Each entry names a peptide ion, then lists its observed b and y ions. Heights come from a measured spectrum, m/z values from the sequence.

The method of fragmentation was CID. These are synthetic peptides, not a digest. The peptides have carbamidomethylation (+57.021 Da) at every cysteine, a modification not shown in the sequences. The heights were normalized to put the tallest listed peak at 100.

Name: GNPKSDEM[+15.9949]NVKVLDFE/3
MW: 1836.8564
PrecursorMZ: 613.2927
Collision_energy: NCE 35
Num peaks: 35
172.072 1 b2
199.113 1 b4(2+)
269.124 1 b3
295.129 12 y2
300.143 1 b6(2+)
364.664 1 b7(2+)
397.219 2 b4
410.156 6 y3
425.239 1 y7(2+)
438.182 3 b8(2+)
482.261 2 y8(2+)
484.251 1 b5
495.203 4 b9(2+)
523.240 3 y4
544.737 17 b10(2+)
599.278 2 b6
622.308 2 y5
658.319 11 b12(2+)
677.813 1 y11(2+)
714.861 22 b13(2+)
721.329 1 y12(2+)
728.321 2 b7
750.403 15 y6
772.375 84 b14(2+)
785.377 1 y13(2+)
833.903 25 y14(2+)
845.909 100 b15(2+)
849.472 2 y7
875.356 1 b8
963.515 2 y8
989.399 1 b9
1088.468 3 b10
1110.550 1 y9
1216.563 1 b11
1428.715 1 b13

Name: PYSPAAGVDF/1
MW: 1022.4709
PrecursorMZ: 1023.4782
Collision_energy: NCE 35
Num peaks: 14
348.155 7 b3
380.182 1 y3
437.203 2 y4
445.208 4 b4
508.240 7 y5
516.245 13 b5
579.277 2 y6
587.282 26 b6
644.304 13 b7
676.330 100 y7
743.372 57 b8
763.362 36 y8
858.399 67 b9
926.425 1 y9

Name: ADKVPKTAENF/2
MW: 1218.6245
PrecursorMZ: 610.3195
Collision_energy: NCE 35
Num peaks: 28
187.071 1 b2
256.147 1 b5(2+)
280.129 3 y2
315.166 9 b3
320.195 1 b6(2+)
355.179 1 y6(2+)
403.706 1 y7(2+)
406.237 1 b8(2+)
409.172 1 y3
414.235 54 b4
453.240 1 y8(2+)
470.759 1 b9(2+)
480.209 1 y4
511.287 1 b5
517.287 26 y9(2+)
527.780 9 b10(2+)
574.801 2 y10(2+)
581.257 2 y5
639.382 1 b6
709.352 2 y6
740.430 2 b7
806.404 100 y7
811.467 2 b8
905.473 14 y8
940.510 6 b9
1033.568 1 y9
1054.553 1 b10
1148.595 1 y10

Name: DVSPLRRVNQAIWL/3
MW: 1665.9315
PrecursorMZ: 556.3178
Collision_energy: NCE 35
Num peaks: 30
215.103 1 b2
302.135 1 b3
318.181 15 y2
334.690 1 b6(2+)
399.187 1 b4
412.741 1 b7(2+)
431.265 1 y3
462.275 1 b8(2+)
500.290 1 y8(2+)
502.302 1 y4
512.271 9 b5
519.296 1 b9(2+)
578.341 1 y9(2+)
583.325 1 b10(2+)
618.844 2 b11(2+)
630.361 1 y5
634.883 1 y10(2+)
668.373 1 b6
675.386 100 b12(2+)
683.409 2 y11(2+)
726.925 8 y12(2+)
744.404 1 y6
768.426 62 b13(2+)
776.460 1 y13(2+)
824.474 1 b7
843.472 1 y7
923.542 1 b8
999.573 1 y8
1037.585 1 b9
1155.675 1 y9

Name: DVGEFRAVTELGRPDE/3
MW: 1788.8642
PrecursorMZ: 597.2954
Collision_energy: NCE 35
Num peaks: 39
215.103 6 b2
263.087 1 y2
272.124 1 b3
287.135 1 y5(2+)
343.677 6 y6(2+)
360.140 14 y3
388.190 2 b7(2+)
401.167 5 b4
408.198 2 y7(2+)
437.725 16 b8(2+)
458.722 12 y8(2+)
488.248 9 b9(2+)
508.256 2 y9(2+)
516.241 8 y4
543.775 31 y10(2+)
548.235 4 b5
552.770 26 b10(2+)
573.263 79 y5
609.312 36 b11(2+)
621.826 5 y11(2+)
637.822 7 b12(2+)
686.347 26 y6
695.360 15 y12(2+)
704.336 3 b6
715.873 33 b13(2+)
759.881 6 y13(2+)
764.399 3 b14(2+)
775.373 7 b7
788.392 100 y14(2+)
815.389 9 y7
821.913 10 b15(2+)
837.926 1 y15(2+)
874.442 17 b8
916.437 20 y8
975.489 4 b9
1015.505 1 y9
1086.543 1 y10
1104.532 11 b10
1217.616 1 b11